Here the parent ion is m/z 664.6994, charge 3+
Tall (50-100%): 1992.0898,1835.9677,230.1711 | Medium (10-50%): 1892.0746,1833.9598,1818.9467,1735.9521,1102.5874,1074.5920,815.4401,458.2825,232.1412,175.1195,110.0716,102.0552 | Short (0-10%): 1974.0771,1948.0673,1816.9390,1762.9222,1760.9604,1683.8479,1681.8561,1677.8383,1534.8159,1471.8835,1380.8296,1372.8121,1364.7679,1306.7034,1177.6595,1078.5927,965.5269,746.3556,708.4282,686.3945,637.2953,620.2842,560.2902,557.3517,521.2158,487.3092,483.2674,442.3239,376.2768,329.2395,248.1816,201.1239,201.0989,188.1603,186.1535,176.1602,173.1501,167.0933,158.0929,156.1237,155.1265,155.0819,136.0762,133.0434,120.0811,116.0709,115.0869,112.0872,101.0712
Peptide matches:
1. (+229.16)-K(+100.02)VEEVTK(+229.16)VC(+57.02)EGR (confidence 90%)
Modified residues: a TMT 6/10/11-plex tag on the N-terminus, succinylation on K1, a TMT 6/10/11-plex tag on K7 and carbamidomethylation on C9
Formula: C79[13C]8H148N20[15N]2O28S
Calculated mass: 1991.0763 Da
Precursor mass error: +0.0 ppm
Matched intensity: 49%
Bonds covered: 9 of 11
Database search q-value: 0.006
Protein's organism: Homo sapiens
Precursor neutral mass: 1991.076 Da
Residues the ladder does not order: T6-K7, C9-E10
Assigned peaks:
175.1195: y1
232.1412: y2
521.2158: y4
620.2842: y5
1078.5927: y7
1177.6595: y8
1306.7034: y9
1534.8159: y11
458.2825: b1
557.3517: b2
686.3945: b3
815.4401: b4
1372.8121: b7
1471.8835: b8
1760.9604: b10
158.0929: y1-NH3
1992.0898: prec
102.0552: E immonium
112.0872: R-NH3 immonium
133.0434: C(cam) immonium
230.1711: whole tag

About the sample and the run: Sample species: Homo sapiens. Sample conditions: strain: iPSC line with NKX2-1 GFP and SFTPC tdTomato reporters; material: iPSC-derived alveolar epithelial type 2 cells; genotype: doxycycline-inducible KRAS G12D in AAVS1; extract: whole proteome; tmt mix: doxycycline vs vehicle. Proteolysis was carried out with trypsin. Instrument | Q Exactive HF-X. Where isotope peaks gave a fragment's charge, it was converted to its singly charged m/z.